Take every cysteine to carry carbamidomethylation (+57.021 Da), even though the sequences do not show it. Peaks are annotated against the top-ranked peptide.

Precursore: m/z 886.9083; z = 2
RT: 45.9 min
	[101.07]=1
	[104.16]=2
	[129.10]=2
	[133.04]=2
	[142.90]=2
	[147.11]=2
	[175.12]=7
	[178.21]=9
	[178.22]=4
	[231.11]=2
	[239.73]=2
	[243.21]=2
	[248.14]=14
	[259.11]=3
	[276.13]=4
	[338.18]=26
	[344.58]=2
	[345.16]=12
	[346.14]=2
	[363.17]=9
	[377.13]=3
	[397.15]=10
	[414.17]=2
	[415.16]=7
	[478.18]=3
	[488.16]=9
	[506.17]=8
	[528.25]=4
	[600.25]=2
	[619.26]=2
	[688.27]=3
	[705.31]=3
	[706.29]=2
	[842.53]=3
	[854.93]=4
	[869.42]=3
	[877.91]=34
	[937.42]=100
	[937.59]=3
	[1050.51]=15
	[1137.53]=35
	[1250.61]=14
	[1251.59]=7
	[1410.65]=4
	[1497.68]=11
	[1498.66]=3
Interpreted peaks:
  937.42 y7
  1137.53 y9
  877.91 precursor-H2O++
  338.18 y2
  1050.51 y8
  1250.61 y10
  248.14 a2
  345.16 b3-H2O
  1497.68 y12
  363.17 b3
  506.17 b4-NH3
  175.12 y1
  1410.65 y11
  276.13 b2
  705.31 b6-H2O
  259.11 b2-NH3
  706.29 b6-NH3
  619.26 b5-NH3
  346.14 b3-NH3
  600.25 int PSNWD
  133.04 imm. C(cam)
  101.07 a1
Putative peptide: QFSCLSLPSNWDYR
P(correct): 0.99
Calculated mass: 1771.7988 Da | Precursor error: +1.8 ppm | Neutral mass: 1771.802 Da

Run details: The sample: run type: standard; material: synthetic tryptic peptide pool. Spectra from Orbitrap Fusion ETD, fragmentation method HCD. No biological sample was used; the peptides were synthesised.